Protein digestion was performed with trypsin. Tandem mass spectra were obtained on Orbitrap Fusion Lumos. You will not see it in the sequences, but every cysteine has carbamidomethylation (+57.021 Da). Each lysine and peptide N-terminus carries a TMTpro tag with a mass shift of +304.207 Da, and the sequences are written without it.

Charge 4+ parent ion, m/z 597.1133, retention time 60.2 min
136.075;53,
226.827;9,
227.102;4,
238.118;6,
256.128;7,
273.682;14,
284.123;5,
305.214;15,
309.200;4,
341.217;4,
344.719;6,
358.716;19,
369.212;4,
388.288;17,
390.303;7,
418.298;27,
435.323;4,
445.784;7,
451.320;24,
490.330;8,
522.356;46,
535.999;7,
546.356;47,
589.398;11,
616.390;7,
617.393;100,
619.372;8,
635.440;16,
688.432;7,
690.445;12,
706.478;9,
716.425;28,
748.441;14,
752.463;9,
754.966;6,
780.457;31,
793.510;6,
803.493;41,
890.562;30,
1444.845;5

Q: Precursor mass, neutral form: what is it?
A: Taking the proton mass 1.00728 off the m/z and then multiplying by 4 gives 2384.424 Da.

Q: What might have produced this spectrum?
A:
- IQAYPEGKPSAIAK (high)

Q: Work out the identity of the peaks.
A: 617.393 b3; 136.075 imm Y; 546.356 b2; 522.356 y2; 803.493 y10(2+); 780.457 b4; 890.562 y6; 716.425 internal-PEGK; 418.298 b1; 451.320 y1; 635.440 y3; 305.214 tag ion; 748.441 b8(2+); 690.445 y8(2+); 589.398 a3; 752.463 a4; 706.478 y4; 490.330 internal-GK; 619.372 internal-EGK; 256.128 internal-PSA; 688.432 internal-KPSA; 390.303 a1; 445.784 y6(2+); 535.999 y10(3+); 793.510 y5; 238.118 internal-PSA-H2O; 754.966 y9(2+); 284.123 internal-PEG; 227.102 internal-PE; 369.212 internal-PSAI